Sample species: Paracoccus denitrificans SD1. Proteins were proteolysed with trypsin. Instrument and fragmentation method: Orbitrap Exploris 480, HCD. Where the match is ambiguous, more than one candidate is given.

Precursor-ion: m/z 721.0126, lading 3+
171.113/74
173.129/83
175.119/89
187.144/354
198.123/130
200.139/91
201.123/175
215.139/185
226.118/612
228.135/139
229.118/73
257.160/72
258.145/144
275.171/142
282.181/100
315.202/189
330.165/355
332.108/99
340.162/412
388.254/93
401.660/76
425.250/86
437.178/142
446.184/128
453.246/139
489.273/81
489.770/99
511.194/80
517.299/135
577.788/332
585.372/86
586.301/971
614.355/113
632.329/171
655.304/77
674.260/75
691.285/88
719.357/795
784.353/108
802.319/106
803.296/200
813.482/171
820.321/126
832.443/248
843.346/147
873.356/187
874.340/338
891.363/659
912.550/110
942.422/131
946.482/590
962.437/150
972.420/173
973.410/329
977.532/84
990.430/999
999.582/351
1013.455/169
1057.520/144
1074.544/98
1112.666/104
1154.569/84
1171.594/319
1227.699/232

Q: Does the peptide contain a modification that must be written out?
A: No.

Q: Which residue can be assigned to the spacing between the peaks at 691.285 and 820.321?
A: Observed 129.036, residue mass 129.043, matched to glutamate (E).

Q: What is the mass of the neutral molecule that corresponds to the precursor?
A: 2160.016 Da, calculated as (m/z − 1.00728) × 3.

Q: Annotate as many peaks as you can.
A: y2 +QK = 275.171, y3 +I = 388.254, y4 +E = 517.299, y5 +D = 632.329, y6 +S = 719.357, y7 +I = 832.443, y8 +N = 946.482, y9 +Q = 1074.544, y10 +P = 1171.594, y10^2+ = 586.301, b5 = 691.285, b6 +E = 820.321, b7 +A = 891.363, b7^2+ = 446.184, b8 +V = 990.430, y2-H2O = 257.160, y2-NH3 = 258.145, y9-NH3 = 1057.520, y10-NH3 = 1154.569, y10-NH3^2+ = 577.788, b4-NH3 = 511.194, b5-NH3 = 674.260, b6-H2O = 802.319, b6-NH3 = 803.296, b6-H2O^2+ = 401.660, b7-H2O = 873.356, b7-NH3 = 874.340, b7-H2O^2+ = 437.178, b8-H2O = 972.420, b8-NH3 = 973.410, a8 = 962.437, int AV = 171.113, int IS-CO = 173.129, int PQ-CO = 198.123, int NI-CO = 200.139, int IS = 201.123, int PQ = 226.118, int NI = 228.135, int SDE = 332.108, int PQN = 340.162, int PQNI = 453.246, int PQNISD = 655.304

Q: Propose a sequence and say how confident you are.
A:
1. QFDHYEAVPQNISDEIQK | very strong

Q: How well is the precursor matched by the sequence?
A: Compared with the calculated m/z (721.0114), the error amounts to +1.7 ppm.

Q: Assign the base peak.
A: m/z 990.430 is identified as b8, representing the first 8 residues (QFDHYEAV), charge 1+.